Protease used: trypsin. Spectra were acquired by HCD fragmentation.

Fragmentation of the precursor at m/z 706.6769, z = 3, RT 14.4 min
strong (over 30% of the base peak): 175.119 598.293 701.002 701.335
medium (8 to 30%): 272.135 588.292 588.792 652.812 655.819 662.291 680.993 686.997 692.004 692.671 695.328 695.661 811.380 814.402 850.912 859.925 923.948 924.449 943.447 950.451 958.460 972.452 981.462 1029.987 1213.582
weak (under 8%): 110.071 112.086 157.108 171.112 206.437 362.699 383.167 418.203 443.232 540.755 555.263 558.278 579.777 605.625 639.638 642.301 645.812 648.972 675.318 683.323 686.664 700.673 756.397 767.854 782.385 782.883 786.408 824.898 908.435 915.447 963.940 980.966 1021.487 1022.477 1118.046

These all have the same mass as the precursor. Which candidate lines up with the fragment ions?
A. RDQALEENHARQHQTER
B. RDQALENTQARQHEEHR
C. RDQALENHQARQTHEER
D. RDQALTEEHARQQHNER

Candidate D.

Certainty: almost certain
Assigned peaks:
- imm(H), 110.071
- imm(R-NH3), 112.086
- y1-H2O, 157.108
- y1, 175.119
- b2, 272.135
- b3-NH3, 383.167
- y3, 418.203
- b9++, 540.755
- y4, 555.263
- y9-NH3++, 579.777
- y9++, 588.292
- y9++ 13C, 588.792
- b11-NH3++, 645.812
- y10++, 652.812
- y5, 683.323
- p-H2O+++, 700.673
- p-NH3+++, 701.002
- p-NH3+++ 13C, 701.335
- y12++, 767.854
- b13++, 782.385
- b13++ 13C, 782.883
- a7, 786.408
- y6, 811.380
- b7, 814.402
- b14++, 850.912
- y14++, 859.925
- a8, 915.447
- y15++, 923.948
- y15++ 13C, 924.449
- b8, 943.447
- y7-NH3, 950.451
- b16-NH3++, 963.940
- b16++, 972.452
- y16++, 981.462
- y8-NH3, 1021.487